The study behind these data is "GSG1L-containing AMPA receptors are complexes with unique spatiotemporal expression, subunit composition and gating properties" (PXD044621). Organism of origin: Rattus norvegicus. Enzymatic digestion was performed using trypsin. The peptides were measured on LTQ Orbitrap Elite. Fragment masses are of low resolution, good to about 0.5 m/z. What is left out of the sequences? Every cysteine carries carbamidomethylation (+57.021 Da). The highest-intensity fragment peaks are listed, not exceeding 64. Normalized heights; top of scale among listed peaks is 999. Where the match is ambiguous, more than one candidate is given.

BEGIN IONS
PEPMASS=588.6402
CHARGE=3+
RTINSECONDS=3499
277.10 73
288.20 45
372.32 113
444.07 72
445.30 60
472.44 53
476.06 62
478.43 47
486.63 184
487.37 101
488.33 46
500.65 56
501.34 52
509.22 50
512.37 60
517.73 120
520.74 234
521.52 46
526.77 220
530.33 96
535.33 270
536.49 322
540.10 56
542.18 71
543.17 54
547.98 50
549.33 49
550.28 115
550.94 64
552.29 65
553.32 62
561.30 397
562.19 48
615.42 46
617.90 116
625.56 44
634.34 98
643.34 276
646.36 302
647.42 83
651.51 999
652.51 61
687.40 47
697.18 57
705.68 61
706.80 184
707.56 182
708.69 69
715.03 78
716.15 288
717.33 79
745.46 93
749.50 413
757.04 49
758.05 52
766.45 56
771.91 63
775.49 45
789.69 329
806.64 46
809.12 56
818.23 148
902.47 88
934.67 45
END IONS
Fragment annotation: 372.32 [y3 +PQK] | 535.33 [y4 +Y] | 634.34 [y5 +V] | 749.50 [y6 +D] | 517.73 [y9++ +N(deam)GI] | 561.30 [y10++ +S] | 617.90 [y11++ +L] | 775.49 [y14++ +SDL] | 530.33 [b5] | 643.34 [b6 +L] | 902.47 [b9 +SN(deam)G] | 745.46 [b14++]
Top hit: ITSDLLSN(deam)GIDVYPQK
Confidence: 0.95
Theoretical neutral mass: 1762.8989 Da
Precursor error: -0.1 ppm
Intensity explained: 27%
Bond coverage: 10 of 15
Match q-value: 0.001